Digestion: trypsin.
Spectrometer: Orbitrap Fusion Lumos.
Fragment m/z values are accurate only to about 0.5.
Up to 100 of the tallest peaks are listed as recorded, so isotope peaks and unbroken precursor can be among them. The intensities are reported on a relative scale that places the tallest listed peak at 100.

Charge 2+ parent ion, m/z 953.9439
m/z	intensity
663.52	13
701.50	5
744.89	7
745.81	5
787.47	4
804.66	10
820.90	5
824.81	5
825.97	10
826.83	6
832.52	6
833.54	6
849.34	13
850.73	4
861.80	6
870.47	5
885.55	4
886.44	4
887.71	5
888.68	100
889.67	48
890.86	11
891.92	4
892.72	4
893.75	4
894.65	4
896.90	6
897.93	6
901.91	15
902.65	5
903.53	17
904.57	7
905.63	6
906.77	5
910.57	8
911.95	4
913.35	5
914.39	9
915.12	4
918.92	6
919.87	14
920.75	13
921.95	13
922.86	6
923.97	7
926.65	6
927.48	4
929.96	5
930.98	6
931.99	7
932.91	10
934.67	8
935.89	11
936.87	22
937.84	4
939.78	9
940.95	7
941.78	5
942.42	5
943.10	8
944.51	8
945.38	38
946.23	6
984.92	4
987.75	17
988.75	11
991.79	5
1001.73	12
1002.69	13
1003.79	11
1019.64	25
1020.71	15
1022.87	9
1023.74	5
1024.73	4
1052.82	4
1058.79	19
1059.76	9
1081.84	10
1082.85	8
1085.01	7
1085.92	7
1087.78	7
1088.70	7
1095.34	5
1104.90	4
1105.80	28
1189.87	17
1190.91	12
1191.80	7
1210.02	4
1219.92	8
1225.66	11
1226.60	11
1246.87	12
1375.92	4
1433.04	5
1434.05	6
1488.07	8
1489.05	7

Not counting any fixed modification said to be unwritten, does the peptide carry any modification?
No, there is none to report.

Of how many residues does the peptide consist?
It contains 17 residues.

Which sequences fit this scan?
QMSQGWMAVPLEDSATR
Assignment confidence: near certain

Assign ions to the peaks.
701.50 is b6-NH3; 832.52 is b7-NH3; 888.68 is y8; 889.67 is y8 M+1; 902.65 is b8-H2O; 903.53 is b8-NH3; 904.57 is b8-NH3 M+1; 945.38 is prec-H2O^2; 987.75 is y9; 988.75 is y9 M+1; 1001.73 is b9-H2O; 1002.69 is b9-NH3; 1019.64 is b9; 1020.71 is b9 M+1; 1058.79 is y10; 1059.76 is y10 M+1; 1189.87 is y11; 1190.91 is y11 M+1; 1375.92 is y12